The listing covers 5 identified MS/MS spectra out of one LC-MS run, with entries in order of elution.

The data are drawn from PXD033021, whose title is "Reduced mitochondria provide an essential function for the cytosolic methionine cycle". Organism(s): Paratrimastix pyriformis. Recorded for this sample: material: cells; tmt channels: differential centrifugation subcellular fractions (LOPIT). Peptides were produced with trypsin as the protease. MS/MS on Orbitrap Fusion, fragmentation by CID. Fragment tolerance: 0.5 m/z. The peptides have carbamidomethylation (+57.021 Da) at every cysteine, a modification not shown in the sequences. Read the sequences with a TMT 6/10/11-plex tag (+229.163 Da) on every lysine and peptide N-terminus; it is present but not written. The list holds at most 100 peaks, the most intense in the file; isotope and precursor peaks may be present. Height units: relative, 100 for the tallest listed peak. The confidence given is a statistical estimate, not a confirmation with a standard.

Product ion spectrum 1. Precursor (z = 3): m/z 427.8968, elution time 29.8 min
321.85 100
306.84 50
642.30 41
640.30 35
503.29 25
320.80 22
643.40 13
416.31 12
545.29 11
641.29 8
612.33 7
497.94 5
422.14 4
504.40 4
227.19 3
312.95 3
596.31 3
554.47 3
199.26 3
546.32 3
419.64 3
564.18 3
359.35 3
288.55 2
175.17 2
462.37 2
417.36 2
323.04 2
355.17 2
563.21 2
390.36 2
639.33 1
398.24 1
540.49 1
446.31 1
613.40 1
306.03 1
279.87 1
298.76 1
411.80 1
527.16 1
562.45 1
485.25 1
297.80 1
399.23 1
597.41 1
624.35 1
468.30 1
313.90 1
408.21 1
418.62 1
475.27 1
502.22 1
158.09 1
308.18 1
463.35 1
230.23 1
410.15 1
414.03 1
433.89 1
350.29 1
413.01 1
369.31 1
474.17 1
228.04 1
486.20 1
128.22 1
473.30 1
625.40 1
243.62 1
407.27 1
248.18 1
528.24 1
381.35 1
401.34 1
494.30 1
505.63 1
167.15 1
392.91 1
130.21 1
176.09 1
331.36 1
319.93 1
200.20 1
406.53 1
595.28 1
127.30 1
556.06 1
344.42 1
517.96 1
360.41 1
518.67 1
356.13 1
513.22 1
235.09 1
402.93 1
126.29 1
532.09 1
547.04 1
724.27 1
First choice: ESGHPEQIR
Reliability: 0.99
Modified residues: only the fixed ones | Formula: C51[13C]4H89N16[15N]O18 | Error: +0.8 ppm | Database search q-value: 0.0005 | Source protein: Aminoacyl-histidine dipeptidase (PAPYR_4967, A0ABQ8UIW2)
Matched peaks: y1 at 175.17, b4(2+) at 320.80, y5(2+) at 321.85, b1 at 359.35, b1 13C at 360.41, y3 at 416.31, y3 13C at 417.36, y8(2+) at 462.37, b7(2+) at 497.94, b3 at 503.29, b3 13C at 504.40, y4 at 545.29, y4 13C at 546.32, b8(2+) at 554.47, b4 at 640.30, b4 13C at 641.29, y5 at 642.30, y5 13C at 643.40

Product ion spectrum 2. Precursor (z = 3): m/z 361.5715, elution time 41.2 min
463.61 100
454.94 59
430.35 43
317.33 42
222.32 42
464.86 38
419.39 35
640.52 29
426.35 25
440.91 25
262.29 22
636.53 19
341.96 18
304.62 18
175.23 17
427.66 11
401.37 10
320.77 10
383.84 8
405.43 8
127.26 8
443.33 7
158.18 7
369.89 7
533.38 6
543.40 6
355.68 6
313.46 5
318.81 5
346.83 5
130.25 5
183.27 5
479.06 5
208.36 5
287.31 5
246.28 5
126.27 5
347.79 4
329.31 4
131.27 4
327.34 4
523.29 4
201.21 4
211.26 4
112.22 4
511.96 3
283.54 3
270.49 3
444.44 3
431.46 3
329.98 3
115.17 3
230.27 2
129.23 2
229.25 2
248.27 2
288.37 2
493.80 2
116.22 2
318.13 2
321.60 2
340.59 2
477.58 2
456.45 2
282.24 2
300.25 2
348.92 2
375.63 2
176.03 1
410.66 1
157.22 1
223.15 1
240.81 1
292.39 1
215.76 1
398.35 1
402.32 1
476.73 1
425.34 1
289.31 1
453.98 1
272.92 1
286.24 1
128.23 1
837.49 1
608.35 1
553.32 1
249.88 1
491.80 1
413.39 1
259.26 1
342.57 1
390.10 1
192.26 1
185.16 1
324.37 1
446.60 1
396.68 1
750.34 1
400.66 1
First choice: GRPLIAAR
Reliability: 0.99
Modified residues: only the fixed ones | Formula: C45[13C]4H88N15[15N]O11 | Error: +0.3 ppm | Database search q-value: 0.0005 | Source protein: PH domain-containing protein (PAPYR_4931, A0ABQ8UIS6)
Matched peaks: y1-NH3 at 158.18, y1 at 175.23, b2(2+) at 222.32, y2-NH3 at 229.25, y2 at 246.28, b1 at 287.31, y3 at 317.33, y6(2+) at 320.77, b4(2+) at 327.34, b5(2+) at 383.84, b6(2+) at 419.39, b2-NH3 at 426.35, y4 at 430.35, y4 13C at 431.46, b2 at 443.33, b7(2+) at 454.94, y5 at 543.40, b4-NH3 at 636.53, y6 at 640.52

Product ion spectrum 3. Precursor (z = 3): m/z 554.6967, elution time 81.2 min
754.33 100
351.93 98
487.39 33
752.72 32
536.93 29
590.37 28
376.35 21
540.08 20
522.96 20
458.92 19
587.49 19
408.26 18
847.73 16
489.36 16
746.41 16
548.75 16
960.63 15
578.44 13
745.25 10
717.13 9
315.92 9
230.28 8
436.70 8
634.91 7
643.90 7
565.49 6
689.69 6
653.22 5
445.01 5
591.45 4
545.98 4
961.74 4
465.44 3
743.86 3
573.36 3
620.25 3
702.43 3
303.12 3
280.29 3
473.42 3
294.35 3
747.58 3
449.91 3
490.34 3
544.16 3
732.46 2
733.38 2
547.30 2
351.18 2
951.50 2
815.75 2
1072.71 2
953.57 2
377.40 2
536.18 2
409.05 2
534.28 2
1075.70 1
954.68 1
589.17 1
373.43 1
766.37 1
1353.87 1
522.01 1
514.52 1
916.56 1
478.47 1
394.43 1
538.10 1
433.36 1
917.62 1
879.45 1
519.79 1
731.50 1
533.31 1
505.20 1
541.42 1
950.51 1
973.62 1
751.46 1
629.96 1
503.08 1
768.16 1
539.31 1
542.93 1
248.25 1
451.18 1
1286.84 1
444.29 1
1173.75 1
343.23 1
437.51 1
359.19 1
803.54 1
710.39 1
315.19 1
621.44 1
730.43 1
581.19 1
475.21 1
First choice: KDITGVTIK
Reliability: 0.99
Modified residues: only the fixed ones | Formula: C67[13C]12H139N14[15N]3O20 | Error: -0.8 ppm | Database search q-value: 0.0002 | Source protein: Large subunit ribosomal protein L38e (PAPYR_7711, A0ABQ8UC90)
Matched peaks: b1(2+) at 294.35, b2(2+) at 351.93, y1 at 376.35, y1 13C at 377.40, b3(2+) at 408.26, b4-H2O(2+) at 449.91, b4(2+) at 458.92, b5(2+) at 487.39, y2 at 489.36, y2 13C at 490.34, b6(2+) at 536.93, precursor-H2O(3+) at 548.75, y3-NH3 at 573.36, b7-H2O(2+) at 578.44, b1 or b7(2+) at 587.49, y3 at 590.37, y3 13C at 591.45, b8-H2O(2+) at 634.91, b8(2+) at 643.90, b2 at 702.43, y5 at 746.41, y5 13C at 747.58, y6 at 847.73, y7 at 960.63, y7 13C at 961.74

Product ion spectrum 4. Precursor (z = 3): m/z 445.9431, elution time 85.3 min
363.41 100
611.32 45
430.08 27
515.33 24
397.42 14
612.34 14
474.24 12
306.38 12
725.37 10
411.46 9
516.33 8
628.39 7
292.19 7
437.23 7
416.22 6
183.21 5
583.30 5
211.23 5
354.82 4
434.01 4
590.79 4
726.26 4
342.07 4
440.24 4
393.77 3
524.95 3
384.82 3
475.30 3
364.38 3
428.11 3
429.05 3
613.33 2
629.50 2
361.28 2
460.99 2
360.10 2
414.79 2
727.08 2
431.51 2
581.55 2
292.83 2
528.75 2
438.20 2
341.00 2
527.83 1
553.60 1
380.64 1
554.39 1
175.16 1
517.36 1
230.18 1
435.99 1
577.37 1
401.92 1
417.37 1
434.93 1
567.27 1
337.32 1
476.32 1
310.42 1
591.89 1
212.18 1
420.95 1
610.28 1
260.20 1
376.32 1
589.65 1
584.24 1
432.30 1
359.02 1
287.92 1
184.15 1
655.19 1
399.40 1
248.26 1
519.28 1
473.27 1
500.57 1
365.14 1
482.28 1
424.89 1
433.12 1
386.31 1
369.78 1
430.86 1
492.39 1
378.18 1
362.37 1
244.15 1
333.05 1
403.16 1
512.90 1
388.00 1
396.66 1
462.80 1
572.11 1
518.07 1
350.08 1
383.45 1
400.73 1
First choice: MLHPLVQLR
Reliability: 0.99
Modified residues: only the fixed ones | Formula: C58[13C]4H107N16[15N]O13S | Error: +1.1 ppm | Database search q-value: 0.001 | Source protein: Ribosome biogenesis protein YTM1 (PAPYR_5382, A0ABQ8UKU6)
Matched peaks: b3(2+) or y5-NH3(2+) at 306.38, b1 at 361.28, b1 13C at 362.37, y6(2+) at 363.41, b5(2+) at 411.46, y3 at 416.22, y3 13C at 417.37, b6(2+) at 460.99, b2 at 474.24, b2 13C at 475.30, y4 at 515.33, y4 13C at 516.33, b7(2+) at 524.95, a3 at 583.30, b3 at 611.32, b3 13C at 612.34, y5 at 628.39, y5 13C at 629.50, y6 at 725.37, y6 13C at 726.26

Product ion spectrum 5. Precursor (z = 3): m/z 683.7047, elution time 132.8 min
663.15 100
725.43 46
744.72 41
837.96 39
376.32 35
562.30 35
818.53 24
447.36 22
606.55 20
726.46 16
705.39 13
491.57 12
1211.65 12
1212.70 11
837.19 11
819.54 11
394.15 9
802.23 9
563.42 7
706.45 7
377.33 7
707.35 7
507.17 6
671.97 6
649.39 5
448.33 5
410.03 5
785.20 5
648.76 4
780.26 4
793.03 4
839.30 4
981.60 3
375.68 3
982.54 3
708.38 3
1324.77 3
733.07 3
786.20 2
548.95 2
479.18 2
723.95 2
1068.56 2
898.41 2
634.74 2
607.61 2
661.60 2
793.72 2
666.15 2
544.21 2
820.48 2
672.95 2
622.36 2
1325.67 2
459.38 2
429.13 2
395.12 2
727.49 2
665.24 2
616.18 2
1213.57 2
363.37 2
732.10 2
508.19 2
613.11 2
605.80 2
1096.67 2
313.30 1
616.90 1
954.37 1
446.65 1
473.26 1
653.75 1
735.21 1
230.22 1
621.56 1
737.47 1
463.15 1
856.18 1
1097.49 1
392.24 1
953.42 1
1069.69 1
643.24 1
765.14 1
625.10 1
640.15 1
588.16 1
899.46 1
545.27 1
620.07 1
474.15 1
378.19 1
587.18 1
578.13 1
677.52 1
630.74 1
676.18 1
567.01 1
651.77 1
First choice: GTAFVIYDDIYDAK
Reliability: 0.99
Modified residues: only the fixed ones | Formula: C90[13C]8H147N17[15N]2O28 | Error: +2.5 ppm | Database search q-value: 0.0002 | Source protein: Splicing factor 3B subunit 6 (PAPYR_1907, A0ABQ8UTM9)
Matched peaks: y1 at 376.32, y1 13C at 377.33, y2 at 447.36, y2 13C at 448.33, b7(2+) at 491.57, b8(2+) at 548.95, y3 at 562.30, y3 13C at 563.42, b9(2+) at 606.55, b10(2+) at 663.15, b5 at 705.39, b5 13C at 706.45, y4 at 725.43, y4 13C at 726.46, b11(2+) at 744.72, b12-H2O(2+) at 793.03, b12(2+) at 802.23, b6 at 818.53, b6 13C at 819.54, b13(2+) at 837.19, b7 at 981.60, b7 13C at 982.54, y7 at 1068.56, y7 13C at 1069.69, b9 at 1211.65, b10 at 1324.77, b10 13C at 1325.67